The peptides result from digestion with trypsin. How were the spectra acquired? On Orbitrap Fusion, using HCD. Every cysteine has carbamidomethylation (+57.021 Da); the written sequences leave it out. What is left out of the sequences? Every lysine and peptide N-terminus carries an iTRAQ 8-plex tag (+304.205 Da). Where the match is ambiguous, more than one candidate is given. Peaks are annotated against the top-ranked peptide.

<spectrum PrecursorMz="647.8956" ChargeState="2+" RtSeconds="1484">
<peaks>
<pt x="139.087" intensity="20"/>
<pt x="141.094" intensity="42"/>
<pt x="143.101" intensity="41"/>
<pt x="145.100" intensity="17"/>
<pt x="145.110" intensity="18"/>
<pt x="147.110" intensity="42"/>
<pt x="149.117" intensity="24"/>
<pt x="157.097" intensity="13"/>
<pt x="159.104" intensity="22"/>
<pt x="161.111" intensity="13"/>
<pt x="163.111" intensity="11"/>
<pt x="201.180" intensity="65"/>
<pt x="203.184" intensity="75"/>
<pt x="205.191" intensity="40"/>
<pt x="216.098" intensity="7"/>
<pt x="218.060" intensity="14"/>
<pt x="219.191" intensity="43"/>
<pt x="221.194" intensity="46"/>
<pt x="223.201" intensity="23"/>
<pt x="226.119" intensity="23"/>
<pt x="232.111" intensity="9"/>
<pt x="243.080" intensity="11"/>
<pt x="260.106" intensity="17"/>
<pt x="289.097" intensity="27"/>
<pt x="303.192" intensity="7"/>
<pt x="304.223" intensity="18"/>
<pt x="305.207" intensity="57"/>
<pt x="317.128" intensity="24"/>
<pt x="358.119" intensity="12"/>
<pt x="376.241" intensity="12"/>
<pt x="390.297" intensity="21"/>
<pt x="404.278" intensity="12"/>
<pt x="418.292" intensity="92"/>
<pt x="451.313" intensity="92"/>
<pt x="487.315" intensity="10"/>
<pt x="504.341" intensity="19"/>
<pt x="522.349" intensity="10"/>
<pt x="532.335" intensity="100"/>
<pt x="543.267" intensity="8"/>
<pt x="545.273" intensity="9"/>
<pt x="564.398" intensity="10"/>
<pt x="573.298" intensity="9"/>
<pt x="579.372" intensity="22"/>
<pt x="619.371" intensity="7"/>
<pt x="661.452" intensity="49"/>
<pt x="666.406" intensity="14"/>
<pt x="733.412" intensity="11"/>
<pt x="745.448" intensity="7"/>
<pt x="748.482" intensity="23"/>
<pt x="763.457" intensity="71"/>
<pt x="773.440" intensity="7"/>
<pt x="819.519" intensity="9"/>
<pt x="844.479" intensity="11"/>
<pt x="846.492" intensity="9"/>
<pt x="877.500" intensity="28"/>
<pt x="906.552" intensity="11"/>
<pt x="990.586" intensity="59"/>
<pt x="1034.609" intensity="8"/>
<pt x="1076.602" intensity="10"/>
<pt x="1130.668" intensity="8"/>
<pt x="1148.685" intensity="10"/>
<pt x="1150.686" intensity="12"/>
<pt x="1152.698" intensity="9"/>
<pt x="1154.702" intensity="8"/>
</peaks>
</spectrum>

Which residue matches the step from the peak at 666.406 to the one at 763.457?
Subtraction gives 97.051, which matches the residue mass of proline (P) (97.053).

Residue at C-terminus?
K (lysine).

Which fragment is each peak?
451.313 y1
522.349 y2
579.372 y3
666.406 y4
763.457 y5
877.500 y6
418.292 b1
532.335 b2
773.440 b5
844.479 b6
745.448 y5-18
390.297 a1
504.341 a2
216.098 int. SGA

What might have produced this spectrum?
  LNPSGAK	near certain, 99%

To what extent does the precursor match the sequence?
That is an error of -7.7 ppm, since the calculated m/z is 647.9006.

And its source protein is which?
Filamin C (FLNC, A0A8D0QL10), residues 1315 to 1321 (shared; other genes: 40).

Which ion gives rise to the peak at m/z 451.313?
Identity of m/z 451.313: y1 - the last residue (K), charge 1+.

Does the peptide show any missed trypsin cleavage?
No missed cleavages.